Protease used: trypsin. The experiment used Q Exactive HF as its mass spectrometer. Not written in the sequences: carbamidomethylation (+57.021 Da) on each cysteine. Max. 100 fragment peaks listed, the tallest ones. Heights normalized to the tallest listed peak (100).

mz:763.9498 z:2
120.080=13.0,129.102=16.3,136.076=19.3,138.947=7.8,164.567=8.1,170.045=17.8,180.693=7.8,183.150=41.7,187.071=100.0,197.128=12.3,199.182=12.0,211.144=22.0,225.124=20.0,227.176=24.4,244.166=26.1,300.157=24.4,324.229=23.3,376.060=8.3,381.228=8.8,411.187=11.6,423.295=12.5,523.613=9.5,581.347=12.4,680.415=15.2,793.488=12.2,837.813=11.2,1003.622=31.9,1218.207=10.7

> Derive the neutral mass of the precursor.
1525.885 Da = 2 × (m/z − 1.00728).

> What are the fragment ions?
244.17 = y2; 381.23 = y3; 581.35 = y5; 680.42 = y6; 793.49 = y7; 1003.62 = y9; 225.12 = b2; 411.19 = b4; 129.10 = y1-H2O; 197.13 = a2; 300.16 = internal LGE; 324.23 = internal LPI; 423.30 = internal PILV

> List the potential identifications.
(pyro)-QLGELPILVISHPK 0.99

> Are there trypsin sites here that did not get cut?
The peptide contains none.

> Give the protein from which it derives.
Putative glucose-6-phosphate 1-epimerase (PMI1505, B4EXT8, Proteus mirabilis), residues 22 to 35.

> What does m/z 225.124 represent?
The signal at m/z 225.124 corresponds to b2, namely the first 2 residues (QL), charge 1+.